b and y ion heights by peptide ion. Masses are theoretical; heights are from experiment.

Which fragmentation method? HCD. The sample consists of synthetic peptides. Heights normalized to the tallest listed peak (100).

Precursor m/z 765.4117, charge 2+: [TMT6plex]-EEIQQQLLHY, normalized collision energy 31
(319.1401,93) <y2>
(359.2128,6) <b1>
(432.2242,16) <y3>
(488.2554,18) <b2>
(545.3082,5) <y4>
(601.3395,36) <b3>
(673.3668,2) <y5>
(674.8748,29) <b9++>
(729.3980,56) <b4>
(801.4254,1) <y6>
(857.4566,40) <b5>
(929.4839,2) <y7>
(985.5152,90) <b6>
(1042.5680,3) <y8>
(1098.5992,100) <b7>
(1171.6106,2) <y9>
(1211.6833,94) <b8>

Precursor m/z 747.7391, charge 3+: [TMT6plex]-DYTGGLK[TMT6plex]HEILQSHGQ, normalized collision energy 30
(147.0764,35) <y1>
(204.0979,9) <y2>
(341.1568,44) <y3>
(345.1971,38) <b1>
(428.1888,38) <y4>
(508.2605,6) <b2>
(556.2474,9) <y5>
(597.3502,29) <b7++>
(665.8796,29) <b8++>
(669.3315,18) <y6>
(703.3911,6) <y10++>
(730.4009,100) <b9++>
(782.4155,9) <y7>
(786.9429,65) <b10++>
(843.4850,59) <b11++>
(867.4785,6) <y14++>
(907.5143,79) <b12++>
(911.4581,6) <y8>
(949.0101,9) <y15++>
(951.0303,32) <b13++>
(1048.5171,9) <y9>

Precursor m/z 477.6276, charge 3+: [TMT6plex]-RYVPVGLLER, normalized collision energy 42
(175.1190,56) <y1>
(193.6393,100) <b1++>
(275.1710,47) <b2++>
(304.1616,6) <y2>
(324.7052,24) <b3++>
(373.2315,53) <b4++>
(386.2713,35) <b1>
(417.2456,16) <y3>
(422.7657,19) <b5++>
(451.2765,72) <b6++>
(507.8185,18) <b7++>
(530.3297,7) <y4>
(549.3347,14) <b2>
(587.3511,94) <y5>
(648.4031,23) <b3>
(686.4196,41) <y6>
(783.4723,53) <y7>
(882.5407,6) <y8>
(901.5457,25) <b6>

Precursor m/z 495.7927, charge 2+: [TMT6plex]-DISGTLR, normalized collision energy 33
(175.1190,100) <y1>
(288.2030,6) <y2>
(345.1971,29) <b1>
(446.2722,2) <y4>
(458.2812,6) <b2>
(533.3042,5) <y5>
(545.3132,4) <b3>
(602.3347,7) <b4>
(646.3882,16) <y6>
(703.3824,21) <b5>
(816.4664,8) <b6>

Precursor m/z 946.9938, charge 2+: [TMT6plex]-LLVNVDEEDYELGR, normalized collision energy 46
(175.1190,40) <y1>
(232.1404,14) <y2>
(343.2543,100) <b1>
(345.2245,31) <y3>
(456.3383,53) <b2>
(474.2671,5) <y4>
(555.4067,19) <b3>
(637.3304,32) <y5>
(669.4497,20) <b4>
(752.3574,4) <y6>
(768.5181,3) <b5>
(881.4000,2) <y7>
(883.5450,6) <b6>
(1010.4425,5) <y8>
(1012.5876,1) <b7>
(1256.6571,2) <b9>

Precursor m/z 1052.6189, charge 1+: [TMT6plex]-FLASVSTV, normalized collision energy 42
(219.1339,1) <y2>
(377.2386,100) <b1>
(490.3227,56) <b2>
(561.3598,41) <b3>
(648.3918,24) <b4>
(747.4603,2) <b5>
(834.4922,1) <b6>

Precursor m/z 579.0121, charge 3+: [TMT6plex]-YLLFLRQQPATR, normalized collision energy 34
(175.1190,92) <y1>
(222.6319,12) <y4++>
(276.1666,8) <y2>
(347.2037,7) <y3>
(393.2336,35) <b1>
(428.7410,3) <y7++>
(444.2565,79) <y4>
(485.2831,6) <y8++>
(506.3176,66) <b2>
(518.3312,27) <b6++>
(558.8173,9) <y9++>
(572.3151,24) <y5>
(582.3605,17) <b7++>
(615.3593,12) <y10++>
(619.4017,100) <b3>
(646.3898,79) <b8++>
(671.9013,29) <y11++>
(694.9162,14) <b9++>
(700.3737,50) <y6>
(730.4348,39) <b10++>
(766.4701,77) <b4>
(780.9586,31) <b11++>
(879.5541,21) <b5>
(1035.6553,4) <b6>
(1163.7139,2) <b7>
(1291.7725,2) <b8>

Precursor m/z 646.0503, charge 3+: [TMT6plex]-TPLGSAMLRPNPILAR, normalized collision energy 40
(175.1190,100) <y1>
(246.1561,14) <y2>
(285.1921,3) <y5++>
(331.2179,74) <b1>
(342.2136,6) <y6++>
(541.3547,11) <b3>
(569.3770,30) <y5>
(578.8391,10) <b9++>
(598.3762,16) <b4>
(683.4199,6) <y6>
(684.3870,73) <b11++>
(685.4082,27) <b5>
(698.3981,19) <y13++>
(732.9133,4) <b12++>
(754.9401,12) <y14++>
(756.4453,30) <b6>
(780.4727,85) <y7>
(789.4554,15) <b13++>
(803.4665,75) <y15++>
(845.9974,15) <b14++>
(887.4858,18) <b7>
(1000.5699,6) <b8>

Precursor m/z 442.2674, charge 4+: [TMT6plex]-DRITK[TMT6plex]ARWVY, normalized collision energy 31
(182.0812,59) <y1>
(251.1528,59) <b2++>
(281.1496,8) <y2>
(307.6948,3) <b3++>
(345.1971,42) <b1>
(358.2342,11) <b5+++>
(381.9132,8) <b6+++>
(433.9469,62) <b7+++>
(474.6241,100) <y9+++>
(495.9733,9) <b8+++>
(526.3162,27) <y6++>
(576.8400,44) <y7++>
(633.3820,59) <y8++>
(694.3671,9) <y5>

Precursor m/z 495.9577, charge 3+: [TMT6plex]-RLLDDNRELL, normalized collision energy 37
(132.1019,19) <y1>
(193.6393,15) <b1++>
(245.1860,5) <y2>
(306.7234,4) <b3++>
(364.2368,88) <b4++>
(421.7503,100) <b5++>
(478.7718,19) <b6++>
(530.3297,4) <y4>
(644.3726,51) <y5>
(759.3995,30) <y6>
(874.4265,19) <y7>
(987.5106,5) <y8>

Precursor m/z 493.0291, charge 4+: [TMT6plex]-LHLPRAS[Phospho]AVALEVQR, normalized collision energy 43
(175.1190,69) <y1>
(201.6266,1) <y3++>
(240.6602,26) <b2++>
(297.2023,10) <b3++>
(303.1775,34) <y2>
(343.2543,61) <b1>
(362.2004,1) <b7+++>
(402.2459,76) <y3>
(423.7792,29) <b5++>
(459.2978,10) <b6++>
(480.3132,99) <b2>
(531.2885,100) <y4>
(593.3973,22) <b3>
(627.8497,13) <b9++>
(644.3726,41) <y5>
(663.3683,7) <b10++>
(715.4097,31) <y6>
(814.4781,2) <y7>
(885.5153,4) <y8>

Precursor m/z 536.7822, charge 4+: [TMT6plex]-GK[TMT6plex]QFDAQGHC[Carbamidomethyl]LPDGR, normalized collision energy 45
(175.1190,12) <y1>
(222.6137,2) <y4++>
(232.1404,90) <y2>
(287.1917,2) <b1>
(322.7284,5) <b2++>
(347.1674,6) <y3>
(386.7577,15) <b3++>
(409.1841,2) <y11+++>
(444.2201,25) <y4>
(460.2919,7) <b4++>
(517.8054,100) <b5++>
(553.3240,22) <b6++>
(557.3042,11) <y5>
(617.3532,26) <b7++>
(645.8640,26) <b8++>
(717.3348,19) <y6>
(772.5081,1) <b3>
(854.3937,2) <y7>
(911.4152,3) <y8>
(1034.6035,6) <b5>
(1105.6406,3) <b6>
(1290.7207,1) <b8>

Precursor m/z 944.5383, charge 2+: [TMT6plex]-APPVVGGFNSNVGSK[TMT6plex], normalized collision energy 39
(301.2073,100) <b1>
(376.2757,25) <y1>
(398.2601,20) <b2>
(463.3078,20) <y2>
(495.3128,2) <b3>
(520.3292,71) <y3>
(594.3813,19) <b4>
(619.3976,21) <y4>
(647.8513,2) <y11++>
(693.4497,9) <b5>
(733.4406,15) <y5>
(745.9119,8) <y13++>
(750.4711,3) <b6>
(794.4382,53) <y14++>
(807.4926,3) <b7>
(820.4726,19) <y6>
(934.5155,14) <y7>
(954.5610,1) <b8>
(1081.5840,7) <y8>
(1138.6053,10) <y9>
(1155.6360,1) <b10>
(1195.6268,30) <y10>
(1269.6790,3) <b11>
(1294.6953,15) <y11>
(1393.7637,4) <y12>
(1490.8164,7) <y13>
(1587.8693,9) <y14>